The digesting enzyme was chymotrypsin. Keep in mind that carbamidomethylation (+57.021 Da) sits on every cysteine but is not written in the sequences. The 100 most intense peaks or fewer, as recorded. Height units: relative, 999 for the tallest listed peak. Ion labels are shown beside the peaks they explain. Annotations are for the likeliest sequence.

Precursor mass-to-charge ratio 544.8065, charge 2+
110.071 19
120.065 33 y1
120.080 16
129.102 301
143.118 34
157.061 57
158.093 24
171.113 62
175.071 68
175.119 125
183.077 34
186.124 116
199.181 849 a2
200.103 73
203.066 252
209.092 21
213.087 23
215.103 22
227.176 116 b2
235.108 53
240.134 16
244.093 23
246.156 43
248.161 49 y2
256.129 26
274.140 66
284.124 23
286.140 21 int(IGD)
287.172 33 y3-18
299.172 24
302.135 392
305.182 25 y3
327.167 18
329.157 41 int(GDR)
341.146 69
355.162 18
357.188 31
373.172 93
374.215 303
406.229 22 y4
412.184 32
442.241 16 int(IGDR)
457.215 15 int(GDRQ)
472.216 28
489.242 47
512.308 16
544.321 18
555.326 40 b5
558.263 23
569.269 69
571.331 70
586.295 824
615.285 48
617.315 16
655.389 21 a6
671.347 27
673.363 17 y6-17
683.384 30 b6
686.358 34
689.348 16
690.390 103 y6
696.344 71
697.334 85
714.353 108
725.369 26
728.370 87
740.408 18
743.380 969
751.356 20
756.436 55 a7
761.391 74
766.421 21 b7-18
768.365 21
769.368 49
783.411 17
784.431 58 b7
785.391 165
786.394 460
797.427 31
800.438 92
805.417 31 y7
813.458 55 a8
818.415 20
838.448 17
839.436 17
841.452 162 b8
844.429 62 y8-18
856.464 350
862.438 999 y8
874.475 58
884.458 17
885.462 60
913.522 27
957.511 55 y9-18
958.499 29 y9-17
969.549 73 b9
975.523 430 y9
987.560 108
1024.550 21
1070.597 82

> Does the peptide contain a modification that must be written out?
Modifications to report: none.

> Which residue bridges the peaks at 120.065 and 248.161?
The step is 128.096; lysine (K) has residue mass 128.095 and matches it.

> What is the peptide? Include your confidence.
IIGDRQTGKT
Probability: 99%

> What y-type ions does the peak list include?
y1, y2, y3, y4, y6, y7, y8 and y9.

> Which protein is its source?
ATP synthase subunit alpha, mitochondrial (atp-1, Q9XXK1), residues 195 to 204.